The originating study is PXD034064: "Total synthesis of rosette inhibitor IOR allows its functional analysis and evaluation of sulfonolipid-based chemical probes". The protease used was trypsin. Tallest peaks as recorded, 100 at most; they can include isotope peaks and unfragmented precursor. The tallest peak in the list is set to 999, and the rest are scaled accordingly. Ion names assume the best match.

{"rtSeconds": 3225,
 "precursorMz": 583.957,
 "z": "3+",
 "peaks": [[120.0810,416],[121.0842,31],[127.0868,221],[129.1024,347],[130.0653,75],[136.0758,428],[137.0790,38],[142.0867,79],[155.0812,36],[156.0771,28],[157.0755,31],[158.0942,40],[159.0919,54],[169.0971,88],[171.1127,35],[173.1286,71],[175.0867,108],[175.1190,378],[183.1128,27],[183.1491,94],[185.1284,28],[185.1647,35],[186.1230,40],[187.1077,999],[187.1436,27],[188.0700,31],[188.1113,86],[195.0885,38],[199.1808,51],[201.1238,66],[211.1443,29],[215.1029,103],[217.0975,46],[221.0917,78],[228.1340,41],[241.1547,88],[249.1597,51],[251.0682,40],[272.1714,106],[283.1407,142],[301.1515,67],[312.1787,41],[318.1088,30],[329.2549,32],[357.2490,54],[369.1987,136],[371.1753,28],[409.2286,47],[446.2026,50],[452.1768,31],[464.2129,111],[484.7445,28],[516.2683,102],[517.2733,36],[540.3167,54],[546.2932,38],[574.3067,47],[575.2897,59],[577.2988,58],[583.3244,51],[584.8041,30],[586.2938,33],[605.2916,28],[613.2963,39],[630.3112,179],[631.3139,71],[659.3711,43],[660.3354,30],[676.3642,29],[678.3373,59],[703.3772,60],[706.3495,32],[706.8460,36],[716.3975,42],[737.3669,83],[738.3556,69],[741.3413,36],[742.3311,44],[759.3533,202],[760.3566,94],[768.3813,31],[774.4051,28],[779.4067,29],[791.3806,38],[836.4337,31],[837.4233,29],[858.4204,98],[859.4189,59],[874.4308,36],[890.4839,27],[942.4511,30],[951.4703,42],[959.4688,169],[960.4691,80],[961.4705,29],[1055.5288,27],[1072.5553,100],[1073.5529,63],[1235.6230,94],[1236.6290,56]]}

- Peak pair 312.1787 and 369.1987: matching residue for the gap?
  A difference of 57.0200 is observed; it matches glycine (G), residue mass 57.0215.

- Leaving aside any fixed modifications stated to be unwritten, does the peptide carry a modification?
  Yes, report deamidation on N3.

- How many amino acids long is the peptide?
  Length: 15 residues.

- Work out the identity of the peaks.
  imm F	120.08
imm F 13C	121.08
imm Y	136.08
imm Y 13C	137.08
y1-NH3	158.09
int(TV-CO)	173.13
y1	175.12
int(TV-H2O)	183.11
int(GK)	186.12
a2	187.11
a2 13C	188.11
int(GH)	195.09
int(TV)	201.12
b2	215.10
int(N[Deamidated]GK)	301.15
y2	312.18
y3	369.20
y6-H2O^2	371.18
int(N[Deamidated]GKY)	464.21
y4	516.27
y4 13C	517.27
y5	630.31
y5 13C	631.31
y6-H2O	741.34
y6-NH3	742.33
y6	759.35
y6 13C	760.36
y13^2	768.38
y7	858.42
y7 13C	859.42
b8-H2O	874.43
y8-NH3	942.45
y8	959.47
y8 13C	960.47
y8 13C2	961.47
y9-NH3	1055.53
y9	1072.56
y9 13C	1073.55
y10	1235.62
y10 13C	1236.63

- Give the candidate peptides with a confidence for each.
  DVN[Deamidated]GKYLTVENFGHR [good]

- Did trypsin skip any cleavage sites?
  The sequence shows 1: after K5.